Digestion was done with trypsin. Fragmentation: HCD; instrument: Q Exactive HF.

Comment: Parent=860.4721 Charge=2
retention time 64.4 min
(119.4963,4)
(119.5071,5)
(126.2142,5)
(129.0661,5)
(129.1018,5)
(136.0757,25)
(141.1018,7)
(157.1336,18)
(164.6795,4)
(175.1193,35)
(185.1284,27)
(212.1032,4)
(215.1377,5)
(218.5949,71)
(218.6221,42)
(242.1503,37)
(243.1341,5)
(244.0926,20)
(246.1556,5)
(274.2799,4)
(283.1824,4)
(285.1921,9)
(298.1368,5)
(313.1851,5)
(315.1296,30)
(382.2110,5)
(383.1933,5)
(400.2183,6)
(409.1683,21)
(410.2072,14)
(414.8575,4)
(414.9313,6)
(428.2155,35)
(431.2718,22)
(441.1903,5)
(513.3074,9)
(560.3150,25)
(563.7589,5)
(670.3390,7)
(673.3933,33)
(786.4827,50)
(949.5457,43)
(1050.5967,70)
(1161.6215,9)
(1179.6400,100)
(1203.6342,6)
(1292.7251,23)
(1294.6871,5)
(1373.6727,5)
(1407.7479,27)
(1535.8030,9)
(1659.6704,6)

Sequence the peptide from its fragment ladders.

Precursor at m/z 860.4721 and 2+, hence neutral mass 1718.930 Da.

Stepping through the y ions from the C-terminus, beginning from water plus a proton (19.018):
y1 175.1193: +156.1015 = R
y2 246.1556: +71.0363 = A
y3 431.2718: +185.1162 = K(+57.02)
y4 560.3150: +129.0432 = E
y5 673.3933: +113.0783 = L/I
y6 786.4827: +113.0894 = L/I
y7 949.5457: +163.0630 = Y
y8 1050.5967: +101.0510 = T
y9 1179.6400: +129.0433 = E
y10 1292.7251: +113.0851 = L/I
y11 1407.7479: +115.0228 = D
y ion 1535.8030: +128.0551 = a gap consistent with Q, or A + G
What remains between the final y ion and the whole peptide (MH+)? 184.13 = a gap consistent with A + L/I

Start at 1.007 (a proton) and follow the b series from the N-terminus:
b2 185.1284: +184.1211 = a gap consistent with A + L/I
b3 242.1503: +57.0219 = G
b4 313.1851: +71.0348 = A
b5 428.2155: +115.0304 = D
b7 670.3390: +242.1235 = a gap consistent with E + L/I, or K + N

Partial sequence: [184.1211]GADLETYLLEK[Carbamidomethyl]AR. Leu and Ile weigh the same, so both are written L.

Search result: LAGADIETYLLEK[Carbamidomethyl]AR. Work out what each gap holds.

184.1211: LA, 184.121 by calculation
Its calculated mass is 1718.920 Da, and the precursor gives 1718.930.

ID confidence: probable, 90%
Peak identities:
mz,ion
175.1193,y1
246.1556,y2
431.2718,y3
560.3150,y4
673.3933,y5
786.4827,y6
949.5457,y7
1050.5967,y8
1179.6400,y9
1292.7251,y10
1407.7479,y11
1535.8030,y13
185.1284,b2
242.1503,b3
313.1851,b4
428.2155,b5
670.3390,b7
1161.6215,y9-H2O
410.2072,b5-H2O
157.1336,a2
285.1921,a4
400.2183,a5
129.0661,internal AG
215.1377,internal IE-CO
243.1341,internal IE
244.0926,internal GAD
315.1296,internal AGAD
136.0757,imm(Y)